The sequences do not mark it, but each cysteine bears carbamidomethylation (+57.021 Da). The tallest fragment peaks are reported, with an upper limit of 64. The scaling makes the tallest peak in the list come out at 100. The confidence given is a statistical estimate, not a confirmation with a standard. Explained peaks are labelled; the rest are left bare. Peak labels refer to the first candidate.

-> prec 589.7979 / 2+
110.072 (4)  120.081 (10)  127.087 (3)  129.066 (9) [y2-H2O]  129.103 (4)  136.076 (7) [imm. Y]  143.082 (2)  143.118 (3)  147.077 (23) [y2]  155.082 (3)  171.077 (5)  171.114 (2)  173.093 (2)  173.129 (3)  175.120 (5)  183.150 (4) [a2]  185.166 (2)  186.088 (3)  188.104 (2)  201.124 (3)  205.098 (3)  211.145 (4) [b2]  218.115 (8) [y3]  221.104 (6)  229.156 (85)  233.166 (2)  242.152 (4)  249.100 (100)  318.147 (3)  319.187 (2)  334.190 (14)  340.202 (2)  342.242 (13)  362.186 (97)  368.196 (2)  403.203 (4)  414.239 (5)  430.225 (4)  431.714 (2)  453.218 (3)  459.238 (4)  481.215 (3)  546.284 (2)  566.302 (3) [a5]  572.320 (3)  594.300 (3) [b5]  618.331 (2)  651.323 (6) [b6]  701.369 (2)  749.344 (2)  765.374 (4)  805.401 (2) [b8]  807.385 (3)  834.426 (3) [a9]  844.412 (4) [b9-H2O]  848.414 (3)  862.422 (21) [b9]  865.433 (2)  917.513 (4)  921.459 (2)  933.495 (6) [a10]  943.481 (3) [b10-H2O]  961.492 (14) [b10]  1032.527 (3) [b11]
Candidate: LPYGYGPGGVAGA (very strong, 99%)
PTMs: none
Calculated mass: 1177.5768 Da
Mass error: +3.8 ppm
Backbone bonds with an ion: 7 of 12
From protein: Elastin (ELN, P15502)
Precursor neutral mass: 1177.581 Da
Residues whose order the peaks leave open: L1-P2, Y3-Y5, P7-G8, G12-A13

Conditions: Source organism: Homo sapiens. Decellularized human lung and lymph node extracellular matrix scaffolds were profiled by proteomics to define tissue-specific ECM composition. The scaffolds serve as a model of metastatic colonization by cholangiocarcinoma organoids. This deposit covers the decellularized tissue samples, label-free. Experimental condition: material: decellularized lung tissue. The digest was prepared with trypsin. Tandem mass spectra were obtained on Orbitrap Fusion Lumos by means of HCD fragmentation.